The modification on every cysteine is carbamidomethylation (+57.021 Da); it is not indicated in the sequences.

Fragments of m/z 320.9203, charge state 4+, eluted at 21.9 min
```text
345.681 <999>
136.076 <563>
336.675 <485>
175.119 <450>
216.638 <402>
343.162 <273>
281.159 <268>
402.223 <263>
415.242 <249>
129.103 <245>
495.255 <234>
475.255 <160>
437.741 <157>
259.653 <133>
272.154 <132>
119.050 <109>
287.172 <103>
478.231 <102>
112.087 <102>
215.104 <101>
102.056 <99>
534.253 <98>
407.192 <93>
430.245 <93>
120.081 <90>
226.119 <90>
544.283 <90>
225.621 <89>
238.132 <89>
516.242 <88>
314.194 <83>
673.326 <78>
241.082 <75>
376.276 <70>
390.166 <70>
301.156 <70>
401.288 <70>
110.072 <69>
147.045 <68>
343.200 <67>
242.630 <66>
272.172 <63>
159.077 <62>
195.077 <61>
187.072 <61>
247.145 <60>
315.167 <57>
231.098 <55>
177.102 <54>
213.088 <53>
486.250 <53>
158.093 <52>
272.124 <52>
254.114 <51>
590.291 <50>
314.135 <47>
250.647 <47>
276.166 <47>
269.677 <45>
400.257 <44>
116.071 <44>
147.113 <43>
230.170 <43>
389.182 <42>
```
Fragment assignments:
175.119  y1 +R
216.638  y3^2+ +TR
281.159  y4^2+ +E
345.681  y5^2+ +E
402.223  y6^2+ +L
437.741  y7^2+ +A
495.255  y8^2+ +D
407.192  b3 +YKD
478.231  b4 +A
158.093  y1-17
314.194  y2-17
415.242  y3-17
544.283  y4-17
272.154  y4-18^2+
673.326  y5-17
336.675  y5-18^2+
486.250  y8-18^2+
389.182  b3-18
390.166  b3-17
159.077  internal-DA-28
187.072  internal-DA
213.088  internal-ET-18
231.098  internal-ET
315.167  internal-KDA
516.242  internal-EETR
102.056  imm. E
112.087  imm. R-17
136.076  imm. Y
Peptide call: YKDALEETRR
Confidence: confident
Close rivals: -
PTMs: none
Elemental formula: C54H89N17O19
Precursor mass error: +0.0 ppm
Share of listed intensity explained: 65%
Bonds covered: 7 of 9
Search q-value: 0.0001
Protein match: Dedicator of cytokinesis protein 10 (DOCK10, Q96BY6)
Location: 1042-1051
Protein's organism: Homo sapiens
Observed mass: 1279.652 Da

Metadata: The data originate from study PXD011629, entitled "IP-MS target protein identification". Conditions of this sample: material: SDS-PAGE gel band of immunoprecipitate; treatment: immunoprecipitation with monoclonal antibody; extract: antibody pull-down, in-gel digest. The protease used was trypsin. The fragments were produced by HCD.